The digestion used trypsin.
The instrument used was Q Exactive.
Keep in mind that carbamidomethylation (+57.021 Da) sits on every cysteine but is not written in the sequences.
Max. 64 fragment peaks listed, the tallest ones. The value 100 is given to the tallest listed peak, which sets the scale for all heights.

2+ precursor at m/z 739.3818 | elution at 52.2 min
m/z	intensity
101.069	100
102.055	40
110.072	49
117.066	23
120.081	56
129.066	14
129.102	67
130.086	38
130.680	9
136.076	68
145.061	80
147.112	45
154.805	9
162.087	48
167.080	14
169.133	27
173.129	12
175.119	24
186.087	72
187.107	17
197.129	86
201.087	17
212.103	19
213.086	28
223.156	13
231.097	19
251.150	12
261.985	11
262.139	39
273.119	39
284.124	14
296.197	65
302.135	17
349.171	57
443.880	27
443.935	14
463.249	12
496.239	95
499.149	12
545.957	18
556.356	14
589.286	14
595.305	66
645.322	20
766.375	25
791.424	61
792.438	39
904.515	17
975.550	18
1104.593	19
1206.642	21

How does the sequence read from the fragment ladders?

Neutral precursor mass: 1476.749 Da, from m/z 739.3818 at charge 2+.

The y ladder begins at 19.018 (water plus a proton) and is read from the C-terminus:
y1 147.112: +128.094 = K
y2 262.139: +115.027 = D
y3 349.171: +87.032 = S
y4 496.239: +147.068 = F
y5 595.305: +99.066 = V
y7 791.424: +196.119 = a gap that may be P + V (this step gives no order)
y8 904.515: +113.091 = L/I
y9 975.550: +71.035 = A
y10 1104.593: +129.043 = E
Whole peptide (MH+) minus the last y ion: 373.16 = a gap that this step does not resolve

b fragments, read from the N-terminus, starting with one proton (1.007):
b2 145.061: +144.054 = a gap that may be G + S (this step gives no order)
b3 273.119: +128.058 = Q

Across the two ladders, b 273.119 to the complement of y 1104.593: 101.05 = T

Partial sequence: [144.054 Da]QTEAL[196.119 Da]VFSDK. Leu and Ile weigh the same, so both are written L.

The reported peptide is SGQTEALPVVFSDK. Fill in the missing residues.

SG accounts for the 144.054 gap (calc. 144.053).
PV accounts for the 196.119 gap (calc. 196.121).
Its calculated mass is 1476.746 Da, and the precursor gives 1476.749.

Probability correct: 0.99
Identified fragments:
102.055 Imm-E
117.066 a2
120.081 Imm-F
129.102 y1-H2O
130.086 y1-NH3
145.061 b2
147.112 y1
262.139 y2
273.119 b3
284.124 int. TEA-H2O
296.197 int. PVV
302.135 int. TEA
349.171 y3
496.239 y4
595.305 y5
645.322 int. PVVFSD
766.375 b8-H2O
791.424 y7
904.515 y8
975.550 y9
1104.593 y10